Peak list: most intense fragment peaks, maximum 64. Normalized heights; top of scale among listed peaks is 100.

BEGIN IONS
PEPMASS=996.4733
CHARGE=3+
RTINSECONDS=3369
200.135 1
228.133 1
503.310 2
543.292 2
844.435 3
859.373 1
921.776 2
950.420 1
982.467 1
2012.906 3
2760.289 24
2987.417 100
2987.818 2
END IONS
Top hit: [+57.0215]-GLPAFGIYGHDVQEADDTSIPEDVKEK (0.35)
Peak assignments:
mz,ion
503.310,y4
844.435,y7
2760.289,y25
228.133,b2
543.292,b5
2012.906,b19-H2O
2987.417,precursor

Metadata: The protease used was trypsin.